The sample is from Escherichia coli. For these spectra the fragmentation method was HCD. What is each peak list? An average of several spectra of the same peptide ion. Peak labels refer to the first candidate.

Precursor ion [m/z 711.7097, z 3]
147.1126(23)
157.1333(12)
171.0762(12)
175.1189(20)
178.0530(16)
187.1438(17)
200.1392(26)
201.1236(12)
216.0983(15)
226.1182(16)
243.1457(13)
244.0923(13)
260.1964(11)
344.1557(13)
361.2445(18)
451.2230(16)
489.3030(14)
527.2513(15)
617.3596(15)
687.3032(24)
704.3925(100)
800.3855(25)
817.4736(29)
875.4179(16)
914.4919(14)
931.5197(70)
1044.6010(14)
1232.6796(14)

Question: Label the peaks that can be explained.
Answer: 147.1126 y1 | 260.1964 y2 | 361.2445 y3 | 489.3030 y4 | 617.3596 y5 | 704.3925 y6 | 817.4736 y7 | 931.5197 y8 | 1044.6010 y9 | 1232.6796 y11 | 243.1457 b2 | 687.3032 b6 | 344.1557 b6++ | 800.3855 b7 | 451.2230 b8++ | 914.4919 y8-NH3 | 226.1182 b2-NH3 | 201.1236 internal-IS | 216.0983 internal-SQ | 244.0923 internal-NE

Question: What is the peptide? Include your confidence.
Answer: NKNESNITSTLNISQQTLK, 0.99

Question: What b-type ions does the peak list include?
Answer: b2, b6, b7 and b8.

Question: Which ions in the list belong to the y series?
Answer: y1, y2, y3, y4, y5, y6, y7, y8, y9 and y11.